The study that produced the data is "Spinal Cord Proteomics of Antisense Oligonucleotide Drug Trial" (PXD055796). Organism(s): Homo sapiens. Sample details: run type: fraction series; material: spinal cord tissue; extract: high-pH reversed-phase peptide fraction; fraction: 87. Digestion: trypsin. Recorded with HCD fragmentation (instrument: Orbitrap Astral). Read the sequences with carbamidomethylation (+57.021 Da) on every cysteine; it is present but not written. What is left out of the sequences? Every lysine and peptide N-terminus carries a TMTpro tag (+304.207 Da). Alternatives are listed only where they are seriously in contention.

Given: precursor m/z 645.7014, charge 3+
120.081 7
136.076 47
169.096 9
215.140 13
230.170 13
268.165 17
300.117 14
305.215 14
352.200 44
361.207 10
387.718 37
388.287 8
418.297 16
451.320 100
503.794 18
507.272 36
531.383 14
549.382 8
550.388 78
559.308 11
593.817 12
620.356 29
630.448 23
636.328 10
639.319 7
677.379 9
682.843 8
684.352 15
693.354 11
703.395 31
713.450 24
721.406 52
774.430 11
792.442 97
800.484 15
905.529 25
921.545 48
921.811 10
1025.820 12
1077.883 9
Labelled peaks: 451.320 y1; 550.388 y2; 713.450 y3; 800.484 y4; 507.272 b2; 620.356 b3; 721.406 b4; 792.442 b5; 905.529 b6; 703.395 b4-H2O; 774.430 b5-H2O; 215.140 internal-LT; 136.076 Imm-Y; 305.215 cleaved tag
Best candidate: SDLTALTESYVK (confidence 0.99)
Formula: C74[13C]14H145N15[15N]4O28
Theoretical neutral mass: 1934.0858 Da
Precursor error: -1.7 ppm
Share of listed intensity explained: 59%
Cleavages seen: 9 of 11
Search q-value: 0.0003
Protein: Ciliary neurotrophic factor (CNTF, P26441)
Protein positions: 29-40